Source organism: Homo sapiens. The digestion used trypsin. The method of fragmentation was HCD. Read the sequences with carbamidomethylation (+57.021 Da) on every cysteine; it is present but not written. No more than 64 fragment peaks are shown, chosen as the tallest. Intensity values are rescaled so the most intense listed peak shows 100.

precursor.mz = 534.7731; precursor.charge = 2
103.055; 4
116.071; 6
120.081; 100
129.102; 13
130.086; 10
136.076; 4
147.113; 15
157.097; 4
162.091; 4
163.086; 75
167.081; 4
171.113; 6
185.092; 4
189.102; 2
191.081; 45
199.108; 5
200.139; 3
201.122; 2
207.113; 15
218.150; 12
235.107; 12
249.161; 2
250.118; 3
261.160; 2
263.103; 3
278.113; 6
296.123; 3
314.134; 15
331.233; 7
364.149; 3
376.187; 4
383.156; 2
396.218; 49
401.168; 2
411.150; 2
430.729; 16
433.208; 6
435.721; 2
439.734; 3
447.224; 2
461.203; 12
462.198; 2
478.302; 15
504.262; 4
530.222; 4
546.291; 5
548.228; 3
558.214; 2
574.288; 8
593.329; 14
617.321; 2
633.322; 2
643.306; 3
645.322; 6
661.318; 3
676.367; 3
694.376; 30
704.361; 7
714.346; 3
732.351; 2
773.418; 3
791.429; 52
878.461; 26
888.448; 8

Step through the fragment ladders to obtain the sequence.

The precursor m/z of 534.7731 at charge 2+ translates to a neutral mass of 1067.532 Da.

y ions: C-terminus first, starting mass water plus a proton (19.018):
y1 147.113: +128.095 = K
y2 218.150: +71.037 = A
y3 331.233: +113.083 = L/I
y4 478.302: +147.069 = F
y5 593.329: +115.027 = D
y6 694.376: +101.047 = T
y7 791.429: +97.053 = P
y8 878.461: +87.032 = S
What remains between the final y ion and the whole peptide (MH+)? 190.08 = F with the terminal +43.01

From the N-terminus, the b series, with one proton (1.007) as its origin:
b1 191.081: +190.074 = F with the terminal +43.01
b2 278.113: +87.032 = S

Spectrum assigned to (carb)-FSPTDFLAK (calc. 1067.529 Da). Caveat: nothing in these steps tells L from I.

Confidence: confident
Ion assignments:
ion	m/z
y1	147.113
y2	218.150
y3	331.233
y4	478.302
y5	593.329
y6	694.376
y7	791.429
y7 2+	396.218
y8	878.461
y8 2+	439.734
b1	191.081
b2	278.113
y1-H2O	129.102
y1-NH3	130.086
y2-H2O	200.139
y2-NH3	201.122
y6-H2O	676.367
y7-H2O	773.418
y8-H2O 2+	430.729
a1	163.086
a2	250.118
int SP-CO	157.097
int SP-H2O	167.081
int PT-CO	171.113
int SP	185.092
int PT	199.108
int DF-CO	235.107
int FL	261.160
int DF	263.103
int PTD-H2O	296.123
int PTD	314.134
int TDF	364.149
int DFL	376.187
int SPTD	401.168
int DFLA	447.224
int PTDF	461.203
int PTDFL	574.288
int PTDFLA	645.322
imm F	120.081